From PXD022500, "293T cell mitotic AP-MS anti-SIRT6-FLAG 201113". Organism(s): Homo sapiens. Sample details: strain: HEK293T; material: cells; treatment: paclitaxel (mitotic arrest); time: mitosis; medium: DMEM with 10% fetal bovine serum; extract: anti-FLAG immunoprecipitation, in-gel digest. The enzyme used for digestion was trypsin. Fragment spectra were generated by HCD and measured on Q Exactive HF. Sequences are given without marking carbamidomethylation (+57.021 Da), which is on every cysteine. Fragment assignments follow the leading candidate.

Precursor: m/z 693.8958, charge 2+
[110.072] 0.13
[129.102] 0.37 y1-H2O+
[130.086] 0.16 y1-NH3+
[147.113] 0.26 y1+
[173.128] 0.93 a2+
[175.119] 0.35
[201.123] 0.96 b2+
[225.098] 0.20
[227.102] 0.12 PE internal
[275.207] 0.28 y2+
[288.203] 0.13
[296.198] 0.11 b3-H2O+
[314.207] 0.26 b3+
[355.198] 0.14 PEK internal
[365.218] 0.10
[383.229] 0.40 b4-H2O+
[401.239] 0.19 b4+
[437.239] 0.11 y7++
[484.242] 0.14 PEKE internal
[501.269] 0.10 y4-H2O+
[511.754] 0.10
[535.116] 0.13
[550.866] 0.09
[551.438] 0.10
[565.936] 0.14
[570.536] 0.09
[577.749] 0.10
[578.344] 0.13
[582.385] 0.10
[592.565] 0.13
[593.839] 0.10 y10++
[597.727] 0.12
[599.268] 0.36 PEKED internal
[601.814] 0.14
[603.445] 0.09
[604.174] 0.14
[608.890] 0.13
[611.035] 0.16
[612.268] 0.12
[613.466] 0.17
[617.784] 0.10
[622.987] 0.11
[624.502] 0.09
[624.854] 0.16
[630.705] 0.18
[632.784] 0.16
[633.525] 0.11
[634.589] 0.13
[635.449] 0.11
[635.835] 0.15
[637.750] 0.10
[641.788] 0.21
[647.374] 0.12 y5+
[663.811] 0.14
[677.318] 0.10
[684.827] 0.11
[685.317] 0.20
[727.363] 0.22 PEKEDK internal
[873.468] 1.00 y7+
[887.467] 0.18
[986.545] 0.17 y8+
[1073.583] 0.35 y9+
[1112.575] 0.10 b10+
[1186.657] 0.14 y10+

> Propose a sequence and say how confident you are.
- SLLSLPEKEDKK - 0.99

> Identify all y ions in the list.
y1, y2, y5, y7, y8, y9 and y10.